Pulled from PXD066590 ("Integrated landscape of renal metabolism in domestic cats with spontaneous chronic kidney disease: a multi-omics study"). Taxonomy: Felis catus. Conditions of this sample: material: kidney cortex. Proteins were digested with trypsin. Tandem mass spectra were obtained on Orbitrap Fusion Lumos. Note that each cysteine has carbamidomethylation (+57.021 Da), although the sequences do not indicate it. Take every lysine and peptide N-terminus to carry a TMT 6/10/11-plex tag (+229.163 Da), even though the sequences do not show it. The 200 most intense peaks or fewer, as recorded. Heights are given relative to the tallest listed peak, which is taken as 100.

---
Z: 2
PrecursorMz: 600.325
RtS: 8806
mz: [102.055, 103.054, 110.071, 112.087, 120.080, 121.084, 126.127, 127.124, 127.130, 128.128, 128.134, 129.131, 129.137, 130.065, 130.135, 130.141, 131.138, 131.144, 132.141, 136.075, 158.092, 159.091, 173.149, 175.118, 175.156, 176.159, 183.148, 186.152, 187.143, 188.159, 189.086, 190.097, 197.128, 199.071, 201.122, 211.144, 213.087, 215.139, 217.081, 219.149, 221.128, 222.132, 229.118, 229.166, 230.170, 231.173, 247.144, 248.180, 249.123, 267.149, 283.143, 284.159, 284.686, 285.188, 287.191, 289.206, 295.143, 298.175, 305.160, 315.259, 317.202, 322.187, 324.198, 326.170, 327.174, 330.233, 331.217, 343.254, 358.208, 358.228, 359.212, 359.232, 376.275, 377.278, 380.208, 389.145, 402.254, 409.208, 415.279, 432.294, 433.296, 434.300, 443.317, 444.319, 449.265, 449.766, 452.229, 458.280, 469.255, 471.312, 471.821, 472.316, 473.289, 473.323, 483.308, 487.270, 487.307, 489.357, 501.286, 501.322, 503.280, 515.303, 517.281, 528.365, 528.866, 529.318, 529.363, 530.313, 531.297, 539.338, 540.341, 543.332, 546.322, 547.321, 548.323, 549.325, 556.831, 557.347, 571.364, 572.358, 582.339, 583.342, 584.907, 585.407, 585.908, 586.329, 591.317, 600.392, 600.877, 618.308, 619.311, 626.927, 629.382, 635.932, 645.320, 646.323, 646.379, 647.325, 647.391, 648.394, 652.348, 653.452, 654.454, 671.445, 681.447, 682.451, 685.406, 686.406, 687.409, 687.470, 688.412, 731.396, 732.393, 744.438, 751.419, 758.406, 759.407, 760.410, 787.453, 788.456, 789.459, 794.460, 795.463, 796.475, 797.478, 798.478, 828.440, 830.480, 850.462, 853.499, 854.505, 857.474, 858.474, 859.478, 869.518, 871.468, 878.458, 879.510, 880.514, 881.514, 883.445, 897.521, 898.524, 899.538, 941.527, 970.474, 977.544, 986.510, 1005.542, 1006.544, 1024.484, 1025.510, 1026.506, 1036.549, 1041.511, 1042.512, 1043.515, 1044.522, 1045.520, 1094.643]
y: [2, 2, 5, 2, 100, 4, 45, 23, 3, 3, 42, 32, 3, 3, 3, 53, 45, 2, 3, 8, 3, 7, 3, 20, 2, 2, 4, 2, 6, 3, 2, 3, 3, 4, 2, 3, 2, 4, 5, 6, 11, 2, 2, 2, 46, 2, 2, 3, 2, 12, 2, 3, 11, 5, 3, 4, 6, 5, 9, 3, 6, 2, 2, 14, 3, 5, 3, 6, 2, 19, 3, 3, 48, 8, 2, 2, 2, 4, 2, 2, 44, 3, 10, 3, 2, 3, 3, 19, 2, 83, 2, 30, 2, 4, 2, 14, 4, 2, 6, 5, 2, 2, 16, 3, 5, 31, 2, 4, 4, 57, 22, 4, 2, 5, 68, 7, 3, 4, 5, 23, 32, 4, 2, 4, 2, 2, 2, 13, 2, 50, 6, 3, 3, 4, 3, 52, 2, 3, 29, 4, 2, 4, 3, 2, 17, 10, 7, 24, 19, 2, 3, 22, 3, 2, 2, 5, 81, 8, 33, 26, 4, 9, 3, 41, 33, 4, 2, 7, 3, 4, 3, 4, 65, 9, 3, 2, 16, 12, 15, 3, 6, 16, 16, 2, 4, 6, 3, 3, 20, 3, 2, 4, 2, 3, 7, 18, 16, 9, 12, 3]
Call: SWDIFFR
Estimated confidence: fairly high, 95%
Lower-ranked matches: none
Modified residues: only the fixed ones | Molecular formula: C56[13C]4H83N12[15N]O13 | Monoisotopic mass: 1198.6338 Da | Explained intensity: 29% | Cleavages seen: 6 of 6 | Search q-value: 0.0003 | From protein: 2-oxoglutarate dehydrogenase complex component E1 (OGDH, A0ABI7XWC9) | Protein's organism: Felis catus
Peak identities:
mz,ion
175.118,y1
322.187,y2
469.255,y3
582.339,y4
883.445,y6
317.202,b1
503.280,b2
618.308,b3
731.396,b4
878.458,b5
158.092,y1-NH3
305.160,y2-NH3
452.229,y3-NH3
289.206,a1
850.462,a5
591.317,precursor-H2O++
112.087,imm. R-NH3
120.080,imm. F
159.091,imm. W
230.170,cleaved tag
126.127,reporter
127.124,reporter
127.130,reporter
128.128,reporter
128.134,reporter
129.131,reporter
129.137,reporter
130.135,reporter
130.141,reporter
131.138,reporter
131.144,reporter
121.084,imm. F iso1
132.141,reporter iso1
231.173,cleaved tag iso1
583.342,y4 iso1
619.311,b3 iso1
732.393,b4 iso1